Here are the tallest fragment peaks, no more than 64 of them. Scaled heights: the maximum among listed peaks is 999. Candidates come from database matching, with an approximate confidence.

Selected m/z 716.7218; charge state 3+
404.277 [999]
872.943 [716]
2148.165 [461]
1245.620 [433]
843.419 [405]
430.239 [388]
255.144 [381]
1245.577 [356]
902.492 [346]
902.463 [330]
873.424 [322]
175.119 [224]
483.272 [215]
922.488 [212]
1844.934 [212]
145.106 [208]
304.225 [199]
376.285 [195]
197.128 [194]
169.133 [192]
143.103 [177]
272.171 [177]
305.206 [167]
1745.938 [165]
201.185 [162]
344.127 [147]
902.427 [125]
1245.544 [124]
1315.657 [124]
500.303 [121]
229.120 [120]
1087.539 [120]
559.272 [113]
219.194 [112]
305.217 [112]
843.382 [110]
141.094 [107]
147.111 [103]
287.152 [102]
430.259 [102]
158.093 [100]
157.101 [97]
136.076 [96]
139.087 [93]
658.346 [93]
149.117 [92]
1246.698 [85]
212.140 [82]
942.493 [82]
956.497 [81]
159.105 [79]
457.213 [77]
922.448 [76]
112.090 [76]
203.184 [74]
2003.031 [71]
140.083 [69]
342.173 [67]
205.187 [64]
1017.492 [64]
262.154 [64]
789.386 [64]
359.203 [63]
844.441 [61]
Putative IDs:
#1 [+304.2054]-VPVFRPMDLMVEASPR [99%]
Modified residues: an iTRAQ 8-plex tag on the N-terminus
Elemental formula: C89[13C]7H158N25[15N]O25S2
Calculated monoisotopic mass: 2147.1538 Da
Precursor mass error: -4.8 ppm
Backbone bonds with an ion: 11 of 15
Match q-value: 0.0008
Source protein: Serine/threonine-protein phosphatase 2A 55 kDa regulatory subunit B (PPP2R2D, A0ABI7ZTM5)
Residues: 288-303
Neutral mass: 2147.144 Da
Residues whose order the peaks leave open: P2-R5, P6-M7
Interpreted peaks:
404.277 [999] [b1]
872.943 [716] [y15++]
2148.165 [461] [unassigned]
1245.620 [433] [unassigned]
843.419 [405] [unassigned]
430.239 [388] [y4]
255.144 [381] [y2-NH3]
1245.577 [356] [y11]
902.492 [346] [unassigned]
902.463 [330] [y8]
873.424 [322] [unassigned]
175.119 [224] [y1]
483.272 [215] [unassigned]
922.488 [212] [unassigned]
1844.934 [212] [unassigned]
145.106 [208] [unassigned]
304.225 [199] [unassigned]
376.285 [195] [a1]
197.128 [194] [unassigned]
169.133 [192] [unassigned]
143.103 [177] [unassigned]
272.171 [177] [y2]
305.206 [167] [unassigned]
1745.938 [165] [unassigned]
201.185 [162] [unassigned]
344.127 [147] [PMD internal]
902.427 [125] [unassigned]
1245.544 [124] [unassigned]
1315.657 [124] [unassigned]
500.303 [121] [unassigned]
229.120 [120] [unassigned]
1087.539 [120] [unassigned]
559.272 [113] [y5]
219.194 [112] [unassigned]
305.217 [112] [unassigned]
843.382 [110] [unassigned]
141.094 [107] [unassigned]
147.111 [103] [unassigned]
287.152 [102] [unassigned]
430.259 [102] [unassigned]
158.093 [100] [y1-NH3]
157.101 [97] [unassigned]
136.076 [96] [unassigned]
139.087 [93] [unassigned]
658.346 [93] [y6]
149.117 [92] [unassigned]
1246.698 [85] [b8]
212.140 [82] [unassigned]
942.493 [82] [unassigned]
956.497 [81] [unassigned]
159.105 [79] [unassigned]
457.213 [77] [unassigned]
922.448 [76] [unassigned]
112.090 [76] [unassigned]
203.184 [74] [unassigned]
2003.031 [71] [unassigned]
140.083 [69] [unassigned]
342.173 [67] [y3-NH3]
205.187 [64] [unassigned]
1017.492 [64] [y9]
262.154 [64] [unassigned]
789.386 [64] [y7]
359.203 [63] [y3]
844.441 [61] [unassigned]

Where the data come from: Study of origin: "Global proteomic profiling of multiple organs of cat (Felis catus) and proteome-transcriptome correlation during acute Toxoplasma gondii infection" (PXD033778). The sample is from Felis catus. Sample conditions: time: 7 days post-infection. Digestion protease: trypsin. Instrument of acquisition: TripleTOF 5600.